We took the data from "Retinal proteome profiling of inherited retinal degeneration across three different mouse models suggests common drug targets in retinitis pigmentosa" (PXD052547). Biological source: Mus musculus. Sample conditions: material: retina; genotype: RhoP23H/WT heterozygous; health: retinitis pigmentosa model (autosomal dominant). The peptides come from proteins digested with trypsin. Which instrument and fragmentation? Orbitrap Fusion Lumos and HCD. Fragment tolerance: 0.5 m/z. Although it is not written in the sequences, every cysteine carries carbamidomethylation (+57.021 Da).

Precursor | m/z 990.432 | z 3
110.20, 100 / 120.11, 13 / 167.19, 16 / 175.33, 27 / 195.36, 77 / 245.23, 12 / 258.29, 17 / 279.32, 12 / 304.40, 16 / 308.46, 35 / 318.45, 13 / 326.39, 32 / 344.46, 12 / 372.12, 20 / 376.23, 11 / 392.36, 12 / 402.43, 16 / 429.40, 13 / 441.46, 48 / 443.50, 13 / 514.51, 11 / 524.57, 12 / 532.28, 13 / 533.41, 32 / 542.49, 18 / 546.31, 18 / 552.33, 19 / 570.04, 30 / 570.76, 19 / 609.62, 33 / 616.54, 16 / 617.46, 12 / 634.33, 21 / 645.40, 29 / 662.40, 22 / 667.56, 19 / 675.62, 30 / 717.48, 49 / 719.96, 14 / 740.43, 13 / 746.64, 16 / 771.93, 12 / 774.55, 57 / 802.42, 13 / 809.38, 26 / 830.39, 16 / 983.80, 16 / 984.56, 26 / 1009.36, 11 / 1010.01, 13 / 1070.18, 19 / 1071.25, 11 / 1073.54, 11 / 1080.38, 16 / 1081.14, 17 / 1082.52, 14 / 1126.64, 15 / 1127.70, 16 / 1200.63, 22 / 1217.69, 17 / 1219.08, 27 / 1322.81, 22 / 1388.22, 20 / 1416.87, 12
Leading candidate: HGMDEFISSNPCN[+0.9840]FDHASLFEMVQR
Certainty: about even
Lower-ranked matches: HGMDEFISSNPCNFDHASLFEMVQR as its M+1 isotope (about even); HGMDEFISSN[+0.9840]PCNFDHASLFEMVQR (less likely)
Taxon: Mus musculus
Fragment annotation, taking the likeliest candidate:
y1	175.33
y3	402.43
y4	533.41
y5	662.40
y6	809.38
y10	1217.69
y10++	609.62
y12++	740.43
y16++	983.80
y22++	1322.81
y23++	1388.22
y24++	1416.87
b2	195.36
b3	326.39
b4	441.46
b6	717.48
b7	830.39
b19++	1081.14
b21++	1219.08
y5-NH3	645.40
b5-H2O	552.33
a2	167.19
y20++ or y10-NH3	1200.63
imm(H)	110.20
imm(F)	120.11